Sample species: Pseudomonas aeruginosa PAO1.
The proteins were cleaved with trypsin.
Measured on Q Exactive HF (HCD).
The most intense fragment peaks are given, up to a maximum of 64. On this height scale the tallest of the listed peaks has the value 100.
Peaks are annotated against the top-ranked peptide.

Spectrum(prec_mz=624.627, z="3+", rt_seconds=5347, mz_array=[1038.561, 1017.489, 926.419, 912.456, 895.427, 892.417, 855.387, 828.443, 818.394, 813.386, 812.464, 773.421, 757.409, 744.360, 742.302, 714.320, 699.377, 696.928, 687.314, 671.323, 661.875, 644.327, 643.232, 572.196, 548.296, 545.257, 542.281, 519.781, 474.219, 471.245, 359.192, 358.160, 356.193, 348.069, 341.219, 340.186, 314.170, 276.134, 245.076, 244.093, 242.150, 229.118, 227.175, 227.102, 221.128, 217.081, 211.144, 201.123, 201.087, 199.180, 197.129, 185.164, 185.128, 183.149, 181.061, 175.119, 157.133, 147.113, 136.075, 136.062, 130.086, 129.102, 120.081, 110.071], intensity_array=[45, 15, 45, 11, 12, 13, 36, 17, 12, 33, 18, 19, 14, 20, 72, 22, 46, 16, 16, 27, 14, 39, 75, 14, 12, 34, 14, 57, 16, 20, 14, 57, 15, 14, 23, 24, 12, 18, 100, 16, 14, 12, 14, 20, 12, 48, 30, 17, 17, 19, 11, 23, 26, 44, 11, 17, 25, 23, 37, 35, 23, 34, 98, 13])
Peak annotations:
147.11: y1 +K
572.20: y4 +DT(+79.97)E
643.23: y5 +A
742.30: y6 +V
855.39: y7 +L
926.42: y8 +A
245.08: b2 +DE
358.16: b3 +L
471.25: b4 +L
542.28: b5 +A
671.32: b6 +E
818.39: b7 +F
1017.49: b9 +QA
129.10: y1-H2O
130.09: y1-NH3
359.19: y3-H3PO4
474.22: y4-H3PO4
545.26: y5-H3PO4
644.33: y6-H3PO4
757.41: y7-H3PO4
828.44: y8-H3PO4
217.08: a2
157.13: int. LA-CO
185.13: int. LA
199.18: int. LL-CO
201.09: int. AE
227.18: int. LL
276.13: int. FQ
314.17: int. LAE
120.08: immonium F
Rank 1: DELLAEFQALVADT(+79.97)EK (very strong)
Elemental formula: C79H127N18O32P; Calculated monoisotopic mass: 1870.8601 Da; Cleavages seen: 12 of 15; Taxon: Pseudomonas aeruginosa; Neutral mass: 1870.859 Da